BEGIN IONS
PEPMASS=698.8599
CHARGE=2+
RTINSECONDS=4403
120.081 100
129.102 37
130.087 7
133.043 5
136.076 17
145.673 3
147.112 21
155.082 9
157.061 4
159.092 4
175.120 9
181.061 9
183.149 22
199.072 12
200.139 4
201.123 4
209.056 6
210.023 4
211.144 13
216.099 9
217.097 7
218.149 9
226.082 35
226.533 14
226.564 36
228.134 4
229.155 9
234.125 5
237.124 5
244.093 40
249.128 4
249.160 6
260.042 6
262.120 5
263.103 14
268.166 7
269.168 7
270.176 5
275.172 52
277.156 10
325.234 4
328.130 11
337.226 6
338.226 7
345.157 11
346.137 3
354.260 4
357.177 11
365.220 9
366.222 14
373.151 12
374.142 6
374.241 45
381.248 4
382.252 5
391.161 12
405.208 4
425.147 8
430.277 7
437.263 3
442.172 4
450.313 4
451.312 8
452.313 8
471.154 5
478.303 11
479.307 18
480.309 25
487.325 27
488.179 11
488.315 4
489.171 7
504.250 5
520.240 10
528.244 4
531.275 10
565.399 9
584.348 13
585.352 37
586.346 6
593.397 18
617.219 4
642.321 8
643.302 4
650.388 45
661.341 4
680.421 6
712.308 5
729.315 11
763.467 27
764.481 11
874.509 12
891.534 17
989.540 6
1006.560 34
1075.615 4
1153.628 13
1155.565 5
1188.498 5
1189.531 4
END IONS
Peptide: ENFDQLYIVGAK
Conf.: 99%
Mods: none | Precursor mass error: +1.3 ppm | Cleavages seen: 10 of 11 | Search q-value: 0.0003 | Organism: Fervidobacterium changbaicum | Neutral mass: 1395.705 Da
Ion assignments:
mz,ion
120.081,F immonium
129.102,y1-H2O
130.087,y1-NH3
136.076,Y immonium
147.112,y1
200.139,y2-H2O
201.123,y2-NH3
216.099,a2
218.149,y2
226.082,b2-H2O
228.134,internal VGA
234.125,internal NF-CO
244.093,b2
249.160,internal LY-CO
262.120,internal NF
263.103,internal FD
275.172,y3
277.156,internal LY
357.177,internal DQL
373.151,b3-H2O
374.241,y4
391.161,b3
487.325,y5
488.179,b4-H2O
504.250,internal FDQL
520.240,internal DQLY
617.219,b5-NH3
650.388,y6
729.315,b6-H2O
763.467,y7
874.509,y8-NH3
891.534,y8
989.540,y9-NH3
1006.560,y9
1153.628,y10

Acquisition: Sample: Fervidobacterium changbaicum. Experimental condition: strain: CBS-1; genome: CP026721. For digestion, trypsin was used. Spectra from Orbitrap Exploris 480.